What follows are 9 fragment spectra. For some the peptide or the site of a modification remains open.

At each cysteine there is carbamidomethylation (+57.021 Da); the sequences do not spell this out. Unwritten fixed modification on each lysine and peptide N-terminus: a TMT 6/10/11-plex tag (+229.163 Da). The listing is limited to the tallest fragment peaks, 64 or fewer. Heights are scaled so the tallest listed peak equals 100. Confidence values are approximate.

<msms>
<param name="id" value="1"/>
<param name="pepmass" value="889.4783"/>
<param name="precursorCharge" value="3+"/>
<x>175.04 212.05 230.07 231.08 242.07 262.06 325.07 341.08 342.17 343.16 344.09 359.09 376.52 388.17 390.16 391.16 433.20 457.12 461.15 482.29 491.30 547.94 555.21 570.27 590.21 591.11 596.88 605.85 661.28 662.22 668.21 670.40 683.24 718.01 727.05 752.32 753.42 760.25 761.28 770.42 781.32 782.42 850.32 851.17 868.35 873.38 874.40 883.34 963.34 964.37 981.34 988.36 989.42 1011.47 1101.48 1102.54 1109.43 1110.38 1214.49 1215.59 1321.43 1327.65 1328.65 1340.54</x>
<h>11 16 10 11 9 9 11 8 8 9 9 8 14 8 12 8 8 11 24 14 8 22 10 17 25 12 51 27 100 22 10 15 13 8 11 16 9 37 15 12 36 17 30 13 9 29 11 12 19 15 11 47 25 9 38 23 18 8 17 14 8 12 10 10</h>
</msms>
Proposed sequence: SAS[Phospho]LLSLQTELLLDLVAEAQSR (95%); or S[Phospho]ASLLSLQTELLLDLVAEAQSR (5%)
Error: -0.4 ppm
Bonds covered: 19 of 21
Order taken from the database: S1-A2, T9-E10
Identified fragments for the first candidate: 175.04 is y_1, 262.06 is y_2, 390.16 is y_3, 461.15 is y_4, 231.08 is y_4++, 590.21 is y_5, 661.28 is y_6, 760.25 is y_7, 873.38 is y_8, 988.36 is y_9, 1101.48 is y_10, 1214.49 is y_11, 1327.65 is y_12, 388.17 is b_2, 555.21 is b_3, 668.21 is b_4, 781.32 is b_5, 868.35 is b_6, 981.34 is b_7, 1109.43 is b_8, 727.05 is b_11++, 457.12 is b_3-H3PO4, 570.27 is b_4-H3PO4, 683.24 is b_5-H3PO4, 850.32 is b_6-H2O, 963.34 is b_7-H2O, 1011.47 is b_8-H3PO4, 1321.43 is b_10-H2O, 718.01 is b_11-H2O++, 770.42 is b_6-H3PO4 or y_14-H2O++, 591.11 is y_5 iso1, 662.22 is y_6 iso1, 761.28 is y_7 iso1, 782.42 is b_5 iso1, 851.17 is b_6-H2O iso1, 874.40 is y_8 iso1, 989.42 is y_9 iso1, 1102.54 is y_10 iso1, 1110.38 is b_8 iso1, 1215.59 is y_11 iso1, 1328.65 is y_12 iso1

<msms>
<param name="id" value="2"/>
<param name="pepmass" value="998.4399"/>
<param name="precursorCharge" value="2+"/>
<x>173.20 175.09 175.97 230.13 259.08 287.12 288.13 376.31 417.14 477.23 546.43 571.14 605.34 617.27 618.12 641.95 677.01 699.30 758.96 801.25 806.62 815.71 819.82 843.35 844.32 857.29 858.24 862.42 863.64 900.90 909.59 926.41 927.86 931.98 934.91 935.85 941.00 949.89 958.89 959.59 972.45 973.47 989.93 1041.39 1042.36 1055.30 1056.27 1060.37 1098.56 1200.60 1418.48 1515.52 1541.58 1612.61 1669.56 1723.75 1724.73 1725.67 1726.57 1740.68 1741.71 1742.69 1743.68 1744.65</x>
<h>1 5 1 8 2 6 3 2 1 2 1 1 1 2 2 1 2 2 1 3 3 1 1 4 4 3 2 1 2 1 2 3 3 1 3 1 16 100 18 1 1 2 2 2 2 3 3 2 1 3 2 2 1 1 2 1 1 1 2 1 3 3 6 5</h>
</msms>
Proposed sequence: GPPSSSDS[Phospho]EPEAELER (75%); or GPPSSS[Phospho]DSEPEAELER (10%); or GPPSS[Phospho]SDSEPEAELER (5%); or GPPS[Phospho]SSDSEPEAELER (5%)
Identified fragments for the first candidate: 175.09 is y_1, 843.35 is y_7, 857.29 is b_7, 1041.39 is y_9-H3PO4, 926.41 is b_8-H3PO4, 1055.30 is b_9-H3PO4, 1723.75 is b_15-H3PO4, 949.89 is precursor-H3PO4++, 1724.73 is b_15-H3PO4 iso1

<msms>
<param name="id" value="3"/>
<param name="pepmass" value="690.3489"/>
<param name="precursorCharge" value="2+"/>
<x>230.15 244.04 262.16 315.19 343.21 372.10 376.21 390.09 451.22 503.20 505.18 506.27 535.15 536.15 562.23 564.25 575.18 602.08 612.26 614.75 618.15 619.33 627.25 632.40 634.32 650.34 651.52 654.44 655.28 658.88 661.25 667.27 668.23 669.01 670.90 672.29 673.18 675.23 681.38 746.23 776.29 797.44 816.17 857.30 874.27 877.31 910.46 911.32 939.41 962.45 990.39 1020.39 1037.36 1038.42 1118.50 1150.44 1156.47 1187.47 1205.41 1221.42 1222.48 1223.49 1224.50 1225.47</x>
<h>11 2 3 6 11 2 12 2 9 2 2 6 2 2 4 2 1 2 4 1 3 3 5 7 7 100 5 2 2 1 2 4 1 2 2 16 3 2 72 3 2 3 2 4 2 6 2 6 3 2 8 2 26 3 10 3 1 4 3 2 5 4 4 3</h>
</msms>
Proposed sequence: IYQY[Phospho]IQSR (95%)
Error: -1.2 ppm
Bonds covered: 7 of 7
Order taken from the database: none
Identified fragments: 262.16 is y_2, 390.09 is y_3, 503.20 is y_4, 746.23 is y_5, 1037.36 is y_7, 343.21 is b_1, 506.27 is b_2, 634.32 is b_3, 877.31 is b_4, 990.39 is b_5, 1118.50 is b_6, 1205.41 is b_7, 857.30 is y_6-NH3, 1187.47 is b_7-H2O, 315.19 is a_1, 681.38 is precursor-H2O++, 1038.42 is y_7 iso1

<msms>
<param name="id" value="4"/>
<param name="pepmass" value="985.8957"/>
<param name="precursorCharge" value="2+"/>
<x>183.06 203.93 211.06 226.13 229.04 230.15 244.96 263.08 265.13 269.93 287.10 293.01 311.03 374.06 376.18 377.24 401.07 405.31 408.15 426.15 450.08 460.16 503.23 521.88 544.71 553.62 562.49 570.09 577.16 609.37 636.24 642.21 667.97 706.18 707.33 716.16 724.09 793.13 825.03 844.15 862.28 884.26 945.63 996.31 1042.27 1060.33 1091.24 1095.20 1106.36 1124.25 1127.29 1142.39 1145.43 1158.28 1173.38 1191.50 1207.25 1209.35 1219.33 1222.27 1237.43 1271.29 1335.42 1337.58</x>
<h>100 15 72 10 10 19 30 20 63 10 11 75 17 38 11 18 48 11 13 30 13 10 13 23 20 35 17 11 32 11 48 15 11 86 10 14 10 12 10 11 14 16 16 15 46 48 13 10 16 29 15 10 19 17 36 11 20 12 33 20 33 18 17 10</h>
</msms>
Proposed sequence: M[Oxidation]AEESS[Phospho]M[Oxidation]DLPIYED (70%); or M[Oxidation]AEES[Phospho]SM[Oxidation]DLPIYED (30%)
Identified fragments for the first candidate: 263.08 is y_2, 426.15 is y_3, 636.24 is y_5, 377.24 is b_1, 577.16 is b_3, 706.18 is b_4, 793.13 is b_5, 1222.27 is b_8, 1335.42 is b_9, 408.15 is y_3-H2O, 862.28 is b_6-H3PO4, 1124.25 is b_8-H3PO4, 1237.43 is b_9-H3PO4, 707.33 is b_4 iso1

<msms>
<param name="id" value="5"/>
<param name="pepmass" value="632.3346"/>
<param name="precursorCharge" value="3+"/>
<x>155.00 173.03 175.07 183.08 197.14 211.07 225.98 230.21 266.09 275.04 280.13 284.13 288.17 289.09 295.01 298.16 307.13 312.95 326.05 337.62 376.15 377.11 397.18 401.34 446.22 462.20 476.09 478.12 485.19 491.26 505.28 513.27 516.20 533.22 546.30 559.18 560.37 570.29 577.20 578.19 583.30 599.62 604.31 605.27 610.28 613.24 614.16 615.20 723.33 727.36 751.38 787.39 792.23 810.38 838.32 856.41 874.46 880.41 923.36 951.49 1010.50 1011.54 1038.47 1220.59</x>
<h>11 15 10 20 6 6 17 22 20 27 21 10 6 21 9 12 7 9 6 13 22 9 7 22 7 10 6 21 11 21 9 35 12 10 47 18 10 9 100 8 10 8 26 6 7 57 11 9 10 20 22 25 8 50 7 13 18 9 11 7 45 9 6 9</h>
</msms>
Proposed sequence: M[Oxidation]TVPISIT[Phospho]NPDLLR (99%)
Error: -1.0 ppm
Bonds covered: 10 of 13
Order taken from the database: M1-T2, P4-I5, I7-T8
Identified fragments: 175.07 is y_1, 288.17 is y_2, 401.34 is y_3, 516.20 is y_4, 613.24 is y_5, 307.13 is y_5++, 727.36 is y_6, 478.12 is b_2, 577.20 is b_3, 787.39 is b_5, 874.46 is b_6, 810.38 is y_7-H3PO4, 462.20 is y_8-H3PO4++, 1010.50 is y_9-H3PO4, 1220.59 is y_11-H3PO4, 559.18 is b_3-H2O, 856.41 is b_6-H2O, 485.19 is b_7-H2O++, 599.62 is precursor-H3PO4+++, 578.19 is b_3 iso1, 614.16 is y_5 iso1, 1011.54 is y_9-H3PO4 iso1

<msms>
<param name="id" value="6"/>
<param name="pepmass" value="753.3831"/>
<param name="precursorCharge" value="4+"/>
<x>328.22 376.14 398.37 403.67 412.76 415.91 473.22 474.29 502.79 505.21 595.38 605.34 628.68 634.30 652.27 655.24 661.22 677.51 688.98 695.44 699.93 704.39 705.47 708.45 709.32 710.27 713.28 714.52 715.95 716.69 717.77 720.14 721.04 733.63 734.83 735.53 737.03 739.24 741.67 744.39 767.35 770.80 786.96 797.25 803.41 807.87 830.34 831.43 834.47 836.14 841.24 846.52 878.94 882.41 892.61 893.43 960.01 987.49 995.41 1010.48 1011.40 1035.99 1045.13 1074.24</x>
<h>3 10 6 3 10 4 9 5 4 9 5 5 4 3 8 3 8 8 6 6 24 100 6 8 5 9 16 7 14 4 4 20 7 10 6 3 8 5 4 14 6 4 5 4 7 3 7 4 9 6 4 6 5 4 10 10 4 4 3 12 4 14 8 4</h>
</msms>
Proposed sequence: RLS[Phospho]SAS[Phospho]TGKPPLSVEDDFEK (20%); or RLSS[Phospho]AS[Phospho]TGKPPLSVEDDFEK (20%); or RLS[Phospho]SASTGKPPLS[Phospho]VEDDFEK (20%); or RLSS[Phospho]ASTGKPPLS[Phospho]VEDDFEK (15%)
Identified fragments for the first candidate: 376.14 is y_1, 505.21 is y_2, 652.27 is y_3, 767.35 is y_4, 882.41 is y_5, 704.39 is y_10++, 960.01 is y_13++, 1010.48 is y_14++, 412.76 is b_5++, 1045.13 is y_15-H3PO4++, 655.24 is b_4-H3PO4, 328.22 is b_4-H3PO4++

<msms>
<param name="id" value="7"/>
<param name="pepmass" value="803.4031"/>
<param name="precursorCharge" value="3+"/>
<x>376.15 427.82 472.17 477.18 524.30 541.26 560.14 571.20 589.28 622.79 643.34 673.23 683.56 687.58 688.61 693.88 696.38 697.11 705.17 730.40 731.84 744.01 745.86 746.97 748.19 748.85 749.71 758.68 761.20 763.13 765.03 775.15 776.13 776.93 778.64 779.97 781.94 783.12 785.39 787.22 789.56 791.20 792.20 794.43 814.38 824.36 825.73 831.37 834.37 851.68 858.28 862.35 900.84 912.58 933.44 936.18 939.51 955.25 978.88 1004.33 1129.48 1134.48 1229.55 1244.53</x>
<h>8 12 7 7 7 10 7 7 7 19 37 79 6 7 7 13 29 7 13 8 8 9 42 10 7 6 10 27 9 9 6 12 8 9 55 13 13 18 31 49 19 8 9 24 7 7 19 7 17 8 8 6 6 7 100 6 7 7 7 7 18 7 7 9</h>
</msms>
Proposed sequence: none found

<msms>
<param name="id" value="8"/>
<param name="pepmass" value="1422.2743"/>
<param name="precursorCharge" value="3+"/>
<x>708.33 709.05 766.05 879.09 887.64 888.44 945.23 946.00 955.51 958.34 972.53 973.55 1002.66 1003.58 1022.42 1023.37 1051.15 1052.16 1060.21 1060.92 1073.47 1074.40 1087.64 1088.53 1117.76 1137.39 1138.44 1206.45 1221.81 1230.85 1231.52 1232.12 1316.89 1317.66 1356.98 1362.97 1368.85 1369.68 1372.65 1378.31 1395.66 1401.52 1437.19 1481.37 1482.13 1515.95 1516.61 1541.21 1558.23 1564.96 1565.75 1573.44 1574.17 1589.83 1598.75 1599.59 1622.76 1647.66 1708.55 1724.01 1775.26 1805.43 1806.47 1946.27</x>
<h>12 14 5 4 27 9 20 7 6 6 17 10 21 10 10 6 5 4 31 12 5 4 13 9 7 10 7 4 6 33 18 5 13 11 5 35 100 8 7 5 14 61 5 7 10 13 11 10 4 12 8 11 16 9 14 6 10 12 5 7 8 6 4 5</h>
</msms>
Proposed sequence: no reliable match

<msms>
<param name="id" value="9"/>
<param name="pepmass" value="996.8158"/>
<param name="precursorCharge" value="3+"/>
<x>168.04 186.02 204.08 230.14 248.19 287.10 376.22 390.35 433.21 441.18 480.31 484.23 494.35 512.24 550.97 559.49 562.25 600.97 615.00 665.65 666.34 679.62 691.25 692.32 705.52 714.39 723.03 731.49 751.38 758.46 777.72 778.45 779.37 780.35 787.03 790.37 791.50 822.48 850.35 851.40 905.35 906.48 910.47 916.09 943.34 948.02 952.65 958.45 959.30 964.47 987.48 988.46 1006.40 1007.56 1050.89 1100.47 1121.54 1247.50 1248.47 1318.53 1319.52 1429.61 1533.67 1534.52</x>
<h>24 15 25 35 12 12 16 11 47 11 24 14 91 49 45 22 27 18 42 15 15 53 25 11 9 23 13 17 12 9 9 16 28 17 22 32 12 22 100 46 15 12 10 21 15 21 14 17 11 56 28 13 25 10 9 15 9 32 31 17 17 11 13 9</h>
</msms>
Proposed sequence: GPGAPGLAHLQESQAGS[Phospho]DTDVEEGK (95%)
Error: -0.8 ppm
Bonds covered: 20 of 24
Order taken from the database: P2-G3, P5-G6, A8-H9, G16-S17
Identified fragments: 376.22 is y_1, 433.21 is y_2, 562.25 is y_3, 691.25 is y_4, 790.37 is y_5, 905.35 is y_6, 1006.40 is y_7, 1121.54 is y_8, 287.10 is b_1, 441.18 is b_3, 512.24 is b_4, 666.34 is b_6, 779.37 is b_7, 390.35 is b_7++, 987.48 is b_9, 494.35 is b_9++, 550.97 is b_10++, 615.00 is b_11++, 679.62 is b_12++, 723.03 is b_13++, 787.03 is b_14++, 822.48 is b_15++, 1247.50 is y_10-H3PO4, 1318.53 is y_11-H3PO4, 1533.67 is y_13-H3PO4, 952.65 is y_16-H3PO4++, 1050.89 is b_20-H3PO4++, 484.23 is a_4, 751.38 is a_7, 850.35 is b_8 or y_22+++, 964.47 is precursor-H3PO4+++, 692.32 is y_4 iso1, 780.35 is b_7 iso1, 791.50 is y_5 iso1, 1007.56 is y_7 iso1, 1248.47 is y_10-H3PO4 iso1, 1319.52 is y_11-H3PO4 iso1, 1534.52 is y_13-H3PO4 iso1

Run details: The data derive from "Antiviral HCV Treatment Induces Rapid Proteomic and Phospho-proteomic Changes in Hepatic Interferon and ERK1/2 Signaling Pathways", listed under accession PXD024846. The sample material stems from Homo sapiens. Source instrument: Orbitrap Fusion. MS2 resolution: low (0.5 m/z tolerance).